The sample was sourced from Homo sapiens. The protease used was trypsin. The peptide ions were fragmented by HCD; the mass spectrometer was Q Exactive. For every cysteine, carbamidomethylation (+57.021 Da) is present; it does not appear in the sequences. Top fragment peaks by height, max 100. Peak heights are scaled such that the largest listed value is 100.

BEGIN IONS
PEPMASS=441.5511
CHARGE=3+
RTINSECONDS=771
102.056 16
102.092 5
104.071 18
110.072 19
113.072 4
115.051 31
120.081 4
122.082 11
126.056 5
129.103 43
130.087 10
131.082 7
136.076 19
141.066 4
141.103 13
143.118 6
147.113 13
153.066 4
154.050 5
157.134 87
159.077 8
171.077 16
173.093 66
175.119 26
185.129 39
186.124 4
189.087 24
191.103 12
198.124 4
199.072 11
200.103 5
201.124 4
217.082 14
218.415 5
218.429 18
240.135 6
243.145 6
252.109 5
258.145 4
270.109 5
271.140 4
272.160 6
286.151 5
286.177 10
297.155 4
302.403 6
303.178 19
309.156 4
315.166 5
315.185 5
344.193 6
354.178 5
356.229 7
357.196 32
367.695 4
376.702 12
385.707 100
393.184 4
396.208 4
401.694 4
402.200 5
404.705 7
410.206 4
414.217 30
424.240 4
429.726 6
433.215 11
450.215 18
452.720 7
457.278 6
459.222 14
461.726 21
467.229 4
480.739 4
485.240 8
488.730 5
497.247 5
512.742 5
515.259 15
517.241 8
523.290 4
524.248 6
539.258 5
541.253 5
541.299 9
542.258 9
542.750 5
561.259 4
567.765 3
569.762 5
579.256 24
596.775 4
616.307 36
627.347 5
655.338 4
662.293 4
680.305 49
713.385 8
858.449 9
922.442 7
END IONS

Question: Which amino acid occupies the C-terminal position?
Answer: Arginine, i.e. R.

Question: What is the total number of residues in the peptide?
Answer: It has 10 residues.

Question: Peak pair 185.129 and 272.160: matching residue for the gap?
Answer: A gap of 87.031 fits serine (S), residue mass 87.032.

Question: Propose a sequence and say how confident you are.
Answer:
- LASEK(gg)TEM(ox)QR [secure]

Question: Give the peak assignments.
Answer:
mz,ion
175.119,y1
303.178,y2
450.215,y3
579.256,y4
680.305,y5
922.442,y6
461.726,y6²⁺
569.762,y8²⁺
185.129,b2
272.160,b3
286.151,y2-NH3
515.259,y4-CH4SO
616.307,y5-CH4SO
662.293,y5-H2O
858.449,y6-CH4SO
429.726,y6-CH4SO²⁺
452.720,y6-H2O²⁺
517.241,y7-H2O²⁺
157.134,a2
459.222,int SEK(gg)
102.056,imm E

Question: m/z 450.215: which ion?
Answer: The signal at m/z 450.215 corresponds to y3, namely the last 3 residues (MQR), charge 1+.

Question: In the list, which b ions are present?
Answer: b2 and b3.

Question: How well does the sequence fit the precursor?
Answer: With a calculated m/z of 441.5505, the error comes to +1.4 ppm.

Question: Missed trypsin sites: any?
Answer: Count: 0.